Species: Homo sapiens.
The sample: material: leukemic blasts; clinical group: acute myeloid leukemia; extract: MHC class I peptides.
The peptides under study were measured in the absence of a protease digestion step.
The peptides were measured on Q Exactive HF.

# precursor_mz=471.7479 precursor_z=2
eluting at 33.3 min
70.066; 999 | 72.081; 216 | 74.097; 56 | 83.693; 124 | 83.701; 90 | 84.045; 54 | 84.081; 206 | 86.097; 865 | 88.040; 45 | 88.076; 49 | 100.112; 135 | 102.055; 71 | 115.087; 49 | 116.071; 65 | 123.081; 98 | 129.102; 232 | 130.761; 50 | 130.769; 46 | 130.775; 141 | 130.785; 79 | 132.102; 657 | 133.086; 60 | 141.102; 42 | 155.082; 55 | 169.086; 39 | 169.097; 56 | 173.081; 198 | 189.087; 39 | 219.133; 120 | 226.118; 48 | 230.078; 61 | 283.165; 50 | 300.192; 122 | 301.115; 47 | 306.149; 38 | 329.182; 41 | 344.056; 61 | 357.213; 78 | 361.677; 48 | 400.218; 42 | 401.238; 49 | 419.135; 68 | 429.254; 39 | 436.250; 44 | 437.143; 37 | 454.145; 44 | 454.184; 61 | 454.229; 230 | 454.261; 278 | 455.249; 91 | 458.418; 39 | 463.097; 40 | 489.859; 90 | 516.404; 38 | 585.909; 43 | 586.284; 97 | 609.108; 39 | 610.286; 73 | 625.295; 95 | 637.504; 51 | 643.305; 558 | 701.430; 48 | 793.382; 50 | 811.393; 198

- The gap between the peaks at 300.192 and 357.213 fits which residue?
  Spacing 57.021 -> glycine (G), residue mass 57.021.

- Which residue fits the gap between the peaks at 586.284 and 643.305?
  The two peaks differ by 57.021; this matches glycine (G), residue mass 57.021.

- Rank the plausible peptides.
  KEAAGEGPAL (0.99)

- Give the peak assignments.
  132.10 = y1, 300.19 = y3, 357.21 = y4, 329.18 = b3, 400.22 = b4, 586.28 = b6, 643.31 = b7, 811.39 = b9, 625.30 = b7-H2O, 361.68 = b8-H2O++, 793.38 = b9-H2O, 141.10 = internal-PA-CO, 155.08 = internal-GP, 169.10 = internal-PA, 226.12 = internal-GPA, 70.07 = Imm-P, 84.05 = Imm-E-H2O, 84.08 = Imm-K-NH3, 86.10 = Imm-L/I, 102.06 = Imm-E